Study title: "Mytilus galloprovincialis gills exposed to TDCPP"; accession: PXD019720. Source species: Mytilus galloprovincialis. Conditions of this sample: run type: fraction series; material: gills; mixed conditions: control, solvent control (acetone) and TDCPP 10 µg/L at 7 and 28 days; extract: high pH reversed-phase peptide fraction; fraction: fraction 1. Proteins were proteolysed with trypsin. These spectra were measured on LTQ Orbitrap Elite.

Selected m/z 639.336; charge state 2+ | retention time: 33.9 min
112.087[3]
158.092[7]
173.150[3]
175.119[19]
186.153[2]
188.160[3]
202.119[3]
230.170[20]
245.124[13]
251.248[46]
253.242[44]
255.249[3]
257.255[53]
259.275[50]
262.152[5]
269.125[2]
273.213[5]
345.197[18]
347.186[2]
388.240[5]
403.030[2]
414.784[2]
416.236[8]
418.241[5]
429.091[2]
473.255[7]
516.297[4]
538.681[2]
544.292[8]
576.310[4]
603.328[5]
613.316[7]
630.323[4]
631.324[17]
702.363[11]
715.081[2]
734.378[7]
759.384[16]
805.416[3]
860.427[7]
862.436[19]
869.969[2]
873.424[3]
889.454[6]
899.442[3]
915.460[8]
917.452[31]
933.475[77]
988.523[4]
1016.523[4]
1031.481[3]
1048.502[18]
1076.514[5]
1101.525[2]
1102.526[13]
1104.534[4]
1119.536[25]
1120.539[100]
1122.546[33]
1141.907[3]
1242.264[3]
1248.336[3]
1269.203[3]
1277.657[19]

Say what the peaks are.
112.087 [imm. R-NH3], 158.092 [y1-NH3], 175.119 [y1], 230.170 [intact tag], 245.124 [y2-NH3], 262.152 [y2], 345.197 [b1], 388.240 [a2], 416.236 [b2], 418.241 [y4], 473.255 [b3], 516.297 [a4], 544.292 [b4], 576.310 [y6], 603.328 [a5], 613.316 [b5-H2O], 631.324 [b5], 702.363 [b6], 734.378 [y8], 759.384 [b7], 805.416 [y9], 860.427 [b8], 862.436 [y10], 889.454 [a9], 899.442 [b9-H2O], 915.460 [y11-H2O], 917.452 [b9], 933.475 [y11], 988.523 [a10], 1016.523 [b10], 1277.657 [precursor]

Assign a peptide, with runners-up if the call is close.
{"[TMT6plex]-DAGASAGTGVSR": 0.99}